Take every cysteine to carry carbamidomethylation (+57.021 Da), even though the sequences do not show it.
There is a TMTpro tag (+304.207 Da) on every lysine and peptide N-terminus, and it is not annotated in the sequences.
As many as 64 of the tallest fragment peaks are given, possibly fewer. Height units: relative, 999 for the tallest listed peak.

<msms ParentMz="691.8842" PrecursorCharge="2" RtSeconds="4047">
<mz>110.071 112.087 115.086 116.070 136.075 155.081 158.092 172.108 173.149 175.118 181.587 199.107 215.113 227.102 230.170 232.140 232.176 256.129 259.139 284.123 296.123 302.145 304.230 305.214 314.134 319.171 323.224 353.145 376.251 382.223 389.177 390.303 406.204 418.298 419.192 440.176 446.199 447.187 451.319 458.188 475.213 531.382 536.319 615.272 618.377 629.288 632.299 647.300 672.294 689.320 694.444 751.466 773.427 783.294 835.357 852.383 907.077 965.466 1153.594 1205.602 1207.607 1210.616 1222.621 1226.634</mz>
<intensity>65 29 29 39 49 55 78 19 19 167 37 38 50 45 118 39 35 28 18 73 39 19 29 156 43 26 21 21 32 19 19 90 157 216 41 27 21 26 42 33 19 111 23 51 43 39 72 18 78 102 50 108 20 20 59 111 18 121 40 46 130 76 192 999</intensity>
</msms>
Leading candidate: LLYGPESSGR
Reliability: 99%
Alternative assignments: none
Formula: C55[13C]7H100N14[15N]2O19; Precursor mass error: +0.9 ppm; Bonds covered: 8 of 9; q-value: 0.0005; From protein: Nucleolar pre-ribosomal-associated protein 1 (Urb1, Q571H0); Location: 1454-1463; Protein's organism: Mus musculus; Precursor neutral mass: 1381.754 Da; Order taken from the database: P5-E6
Assignments: 175.118: y1+; 232.140: y2+; 319.171: y3+; 406.204: y4+; 632.299: y6+; 689.320: y7+; 852.383: y8+; 965.466: y9+; 418.298: b1+; 531.382: b2+; 694.444: b3+; 751.466: b4+; 158.092: y1-NH3+; 215.113: y2-NH3+; 302.145: y3-NH3+; 389.177: y4-NH3+; 615.272: y6-NH3+; 672.294: y7-NH3+; 835.357: y8-NH3+; 390.303: a1+; 284.123: int(GPE); 296.123: int(PES-H2O); 314.134: int(PES); 447.187: int(YGPE); 458.188: int(PESSG); 112.087: immonium R-NH3; 136.075: immonium Y; 305.214: cleaved tag

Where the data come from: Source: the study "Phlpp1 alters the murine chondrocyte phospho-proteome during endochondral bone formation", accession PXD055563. Sample origin: Mus musculus. Sample details: material: chondrocytes; extract: total protein (unenriched); fraction: 09. Peptides were generated by digestion with trypsin. Recorded on Orbitrap Fusion Lumos.